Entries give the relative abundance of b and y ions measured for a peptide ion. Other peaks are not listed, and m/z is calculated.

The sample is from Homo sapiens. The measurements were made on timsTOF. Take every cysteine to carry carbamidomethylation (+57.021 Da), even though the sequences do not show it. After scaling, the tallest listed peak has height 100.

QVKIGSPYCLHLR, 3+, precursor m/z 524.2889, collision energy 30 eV
m_z:288.203 | int:29 | ann:y2
m_z:425.262 | int:25 | ann:y3
m_z:479.750 | int:71 | ann:y7(2+)
m_z:523.266 | int:100 | ann:y8(2+)
m_z:608.319 | int:52 | ann:y10(2+)
m_z:861.440 | int:32 | ann:y6
m_z:958.493 | int:20 | ann:y7
m_z:1045.525 | int:25 | ann:y8

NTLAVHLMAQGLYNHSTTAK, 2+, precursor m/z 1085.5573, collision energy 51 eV
m_z:758.379 | int:42 | ann:y7
m_z:880.471 | int:58 | ann:b8
m_z:921.442 | int:100 | ann:y8
m_z:951.508 | int:70 | ann:b9
m_z:1079.567 | int:49 | ann:b10
m_z:1219.607 | int:42 | ann:y11

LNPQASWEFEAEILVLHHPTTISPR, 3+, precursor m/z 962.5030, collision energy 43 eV
m_z:325.187 | int:81 | ann:b3
m_z:453.246 | int:89 | ann:b4
m_z:524.283 | int:42 | ann:b5
m_z:579.823 | int:79 | ann:y10(2+)
m_z:611.315 | int:72 | ann:b6
m_z:629.357 | int:60 | ann:y11(2+)
m_z:674.383 | int:50 | ann:y6
m_z:742.441 | int:100 | ann:y13(2+)
m_z:771.436 | int:62 | ann:y7
m_z:797.394 | int:33 | ann:b7
m_z:806.962 | int:83 | ann:y14(2+)
m_z:842.481 | int:42 | ann:y15(2+)
m_z:907.002 | int:52 | ann:y16(2+)
m_z:908.495 | int:73 | ann:y8
m_z:980.536 | int:86 | ann:y17(2+)
m_z:989.507 | int:45 | ann:b17(2+)
m_z:1045.057 | int:61 | ann:y18(2+)
m_z:1045.554 | int:34 | ann:y9
m_z:1073.505 | int:26 | ann:b9
m_z:1138.097 | int:36 | ann:y19(2+)
m_z:1158.638 | int:20 | ann:y10
m_z:1181.613 | int:43 | ann:y20(2+)
m_z:1217.132 | int:84 | ann:y21(2+)
m_z:1257.706 | int:30 | ann:y11
m_z:1483.874 | int:44 | ann:y13

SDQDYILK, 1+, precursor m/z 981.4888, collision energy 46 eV
m_z:331.125 | int:100 | ann:b3
m_z:373.281 | int:43 | ann:y3
m_z:446.152 | int:61 | ann:b4
m_z:536.344 | int:82 | ann:y4
m_z:609.215 | int:66 | ann:b5
m_z:651.371 | int:32 | ann:y5
m_z:722.299 | int:40 | ann:b6
m_z:779.430 | int:30 | ann:y6
m_z:835.383 | int:45 | ann:b7

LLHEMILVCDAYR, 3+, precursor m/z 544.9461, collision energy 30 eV
m_z:338.182 | int:12 | ann:y2
m_z:342.642 | int:17 | ann:y5(2+)
m_z:364.234 | int:15 | ann:b3
m_z:392.176 | int:13 | ann:y6(2+)
m_z:409.219 | int:43 | ann:y3
m_z:493.277 | int:15 | ann:b4
m_z:524.246 | int:30 | ann:y4
m_z:624.317 | int:61 | ann:b5
m_z:684.277 | int:100 | ann:y5
m_z:703.831 | int:10 | ann:y11(2+)
m_z:737.401 | int:52 | ann:b6
m_z:783.345 | int:23 | ann:y6
m_z:850.486 | int:37 | ann:b7
m_z:896.429 | int:7 | ann:y7
m_z:949.554 | int:7 | ann:b8

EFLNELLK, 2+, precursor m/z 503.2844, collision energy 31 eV
m_z:260.197 | int:54 | ann:y2
m_z:373.281 | int:16 | ann:y3
m_z:502.324 | int:36 | ann:y4
m_z:504.245 | int:56 | ann:b4
m_z:616.366 | int:100 | ann:y5
m_z:633.288 | int:43 | ann:b5
m_z:729.451 | int:86 | ann:y6
m_z:876.519 | int:42 | ann:y7

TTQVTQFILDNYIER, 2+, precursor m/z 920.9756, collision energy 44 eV
m_z:331.161 | int:38 | ann:b3
m_z:417.246 | int:34 | ann:y3
m_z:430.230 | int:100 | ann:b4
m_z:531.277 | int:36 | ann:b5
m_z:580.309 | int:65 | ann:y4
m_z:659.336 | int:47 | ann:b6
m_z:694.352 | int:61 | ann:y5
m_z:806.404 | int:27 | ann:b7
m_z:809.379 | int:40 | ann:y6
m_z:919.488 | int:42 | ann:b8
m_z:922.463 | int:61 | ann:y7
m_z:1035.547 | int:55 | ann:y8
m_z:1147.599 | int:28 | ann:b10
m_z:1182.615 | int:45 | ann:y9
m_z:1310.674 | int:28 | ann:y10
m_z:1411.722 | int:13 | ann:y11
m_z:1510.790 | int:28 | ann:y12

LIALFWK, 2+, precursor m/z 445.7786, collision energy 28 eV
m_z:298.213 | int:13 | ann:b3
m_z:333.192 | int:100 | ann:y2
m_z:480.261 | int:51 | ann:y3
m_z:593.345 | int:77 | ann:y4
m_z:664.382 | int:76 | ann:y5
m_z:777.466 | int:34 | ann:y6

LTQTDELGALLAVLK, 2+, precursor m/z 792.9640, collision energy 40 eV
m_z:215.139 | int:61 | ann:b2
m_z:260.197 | int:51 | ann:y2
m_z:343.198 | int:36 | ann:b3
m_z:359.265 | int:78 | ann:y3
m_z:430.302 | int:100 | ann:y4
m_z:444.245 | int:32 | ann:b4
m_z:543.386 | int:44 | ann:y5
m_z:559.272 | int:40 | ann:b5
m_z:656.471 | int:48 | ann:y6
m_z:688.315 | int:89 | ann:b6
m_z:727.508 | int:74 | ann:y7
m_z:784.529 | int:84 | ann:y8
m_z:801.399 | int:19 | ann:b7
m_z:858.420 | int:48 | ann:b8
m_z:897.613 | int:47 | ann:y9
m_z:929.457 | int:16 | ann:b9
m_z:1026.656 | int:35 | ann:y10
m_z:1042.542 | int:43 | ann:b10
m_z:1141.683 | int:50 | ann:y11
m_z:1242.730 | int:53 | ann:y12
m_z:1370.789 | int:39 | ann:y13

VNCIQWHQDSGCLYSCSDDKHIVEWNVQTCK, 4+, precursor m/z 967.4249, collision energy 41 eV
m_z:214.119 | int:61 | ann:b2
m_z:307.143 | int:41 | ann:y2
m_z:374.149 | int:76 | ann:b3
m_z:408.191 | int:44 | ann:y3
m_z:487.233 | int:44 | ann:b4
m_z:615.292 | int:57 | ann:b5
m_z:634.777 | int:99 | ann:b10(2+)
m_z:635.318 | int:44 | ann:y5
m_z:663.288 | int:53 | ann:b11(2+)
m_z:707.351 | int:37 | ann:y11(2+)
m_z:743.304 | int:57 | ann:b12(2+)
m_z:749.361 | int:30 | ann:y6
m_z:799.846 | int:61 | ann:b13(2+)
m_z:801.371 | int:49 | ann:b6
m_z:881.377 | int:100 | ann:b14(2+)
m_z:924.893 | int:33 | ann:b15(2+)
m_z:929.941 | int:36 | ann:y15(2+)
m_z:938.430 | int:47 | ann:b7
m_z:1009.957 | int:43 | ann:y16(2+)
m_z:1053.473 | int:84 | ann:y17(2+)
m_z:1064.483 | int:27 | ann:y8
m_z:1066.489 | int:41 | ann:b8
m_z:1135.004 | int:78 | ann:y18(2+)
m_z:1181.516 | int:54 | ann:b9
m_z:1191.546 | int:33 | ann:y19(2+)
m_z:1227.499 | int:57 | ann:b20(2+)
m_z:1296.028 | int:48 | ann:b21(2+)

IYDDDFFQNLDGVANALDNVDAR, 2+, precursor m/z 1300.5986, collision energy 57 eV
m_z:361.183 | int:43 | ann:y3
m_z:460.251 | int:71 | ann:y4
m_z:507.209 | int:79 | ann:b4
m_z:574.294 | int:38 | ann:y5
m_z:622.235 | int:44 | ann:b5
m_z:689.321 | int:33 | ann:y6
m_z:769.304 | int:18 | ann:b6
m_z:802.405 | int:43 | ann:y7
m_z:873.442 | int:88 | ann:y8
m_z:916.372 | int:53 | ann:b7
m_z:987.485 | int:40 | ann:y9
m_z:1044.431 | int:25 | ann:b8
m_z:1058.522 | int:83 | ann:y10
m_z:1157.591 | int:18 | ann:y11
m_z:1158.474 | int:43 | ann:b9
m_z:1214.612 | int:47 | ann:y12
m_z:1271.558 | int:100 | ann:b10
m_z:1329.639 | int:36 | ann:y13
m_z:1386.585 | int:30 | ann:b11
m_z:1442.723 | int:60 | ann:y14
m_z:1542.675 | int:41 | ann:b13
m_z:1556.766 | int:7 | ann:y15

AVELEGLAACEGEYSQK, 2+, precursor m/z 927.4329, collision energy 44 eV
m_z:300.155 | int:29 | ann:b3
m_z:362.203 | int:50 | ann:y3
m_z:413.239 | int:79 | ann:b4
m_z:525.267 | int:64 | ann:y4
m_z:542.282 | int:60 | ann:b5
m_z:599.304 | int:54 | ann:b6
m_z:711.331 | int:37 | ann:y6
m_z:712.388 | int:18 | ann:b7
m_z:783.425 | int:50 | ann:b8
m_z:854.462 | int:56 | ann:b9
m_z:1000.404 | int:60 | ann:y8
m_z:1014.492 | int:100 | ann:b10
m_z:1071.441 | int:37 | ann:y9
m_z:1142.478 | int:93 | ann:y10
m_z:1312.584 | int:32 | ann:y12
m_z:1554.710 | int:91 | ann:y14

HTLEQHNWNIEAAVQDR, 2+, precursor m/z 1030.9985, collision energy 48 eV
m_z:239.114 | int:72 | ann:b2
m_z:352.198 | int:100 | ann:b3
m_z:418.204 | int:43 | ann:y3
m_z:481.241 | int:43 | ann:b4
m_z:517.273 | int:22 | ann:y4
m_z:588.310 | int:10 | ann:y5
m_z:609.299 | int:71 | ann:b5
m_z:659.347 | int:29 | ann:y6
m_z:746.358 | int:54 | ann:b6
m_z:860.401 | int:52 | ann:b7
m_z:901.474 | int:58 | ann:y8
m_z:1015.517 | int:49 | ann:y9
m_z:1201.596 | int:32 | ann:y10

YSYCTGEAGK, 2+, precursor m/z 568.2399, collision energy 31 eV
m_z:404.214 | int:51 | ann:y4
m_z:414.166 | int:25 | ann:b3
m_z:461.235 | int:47 | ann:y5
m_z:562.283 | int:78 | ann:y6
m_z:722.314 | int:84 | ann:y7
m_z:885.377 | int:100 | ann:y8
m_z:972.409 | int:63 | ann:y9